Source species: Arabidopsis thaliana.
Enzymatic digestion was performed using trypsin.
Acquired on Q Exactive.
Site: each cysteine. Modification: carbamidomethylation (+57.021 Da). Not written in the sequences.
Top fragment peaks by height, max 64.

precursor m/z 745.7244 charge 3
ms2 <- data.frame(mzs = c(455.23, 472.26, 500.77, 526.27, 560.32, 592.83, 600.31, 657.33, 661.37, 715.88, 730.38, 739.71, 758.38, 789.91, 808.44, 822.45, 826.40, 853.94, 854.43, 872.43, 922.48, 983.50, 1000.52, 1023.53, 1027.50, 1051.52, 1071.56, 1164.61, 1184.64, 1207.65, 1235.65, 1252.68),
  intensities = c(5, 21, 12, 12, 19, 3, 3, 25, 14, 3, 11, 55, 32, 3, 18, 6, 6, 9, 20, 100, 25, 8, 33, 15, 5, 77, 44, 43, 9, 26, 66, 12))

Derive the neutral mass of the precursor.
2234.151 Da, where the mass equals 3 times (m/z − 1.00728).

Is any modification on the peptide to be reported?
No modification to report.

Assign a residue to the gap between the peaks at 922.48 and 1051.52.
The gap amounts to 129.04; the matching residue is glutamate (E) at residue mass 129.04.

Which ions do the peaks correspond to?
y4 (472.26), y5 (600.31), y6 (657.33), y7 (758.38), y8 (872.43), y9 (1000.52), y9^2 (500.77), y10 (1071.56), y11 (1184.64), y11^2 (592.83), y17^2 (983.50), b5 (661.37), b6 (808.44), b7 (922.48), b8 (1051.52), b8^2 (526.27), b9 (1164.61), b10 (1235.65), b13^2 (789.91), y4-NH3 (455.23), b12-H2O^2 (730.38), a8 (1023.53), a10 (1207.65), prec-H2O^3 (739.71)

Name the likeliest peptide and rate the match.
IRDYLFNELAKNTGQPAER
Confidence in the match: secure, 99%

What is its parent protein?
ATP-dependent Clp protease proteolytic subunit-related protein 2, chloroplastic (CLPR2, Q9XJ36), residues 216 to 234 (other genes whose proteins hold it: 2).

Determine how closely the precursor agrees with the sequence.
Referenced to the computed m/z of 745.7221, the error is +3.1 ppm.

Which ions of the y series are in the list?
y4, y5, y6, y7, y8, y9, y10, y11 and y17.

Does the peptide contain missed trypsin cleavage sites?
The number of missed sites is 2: after R2 and K11.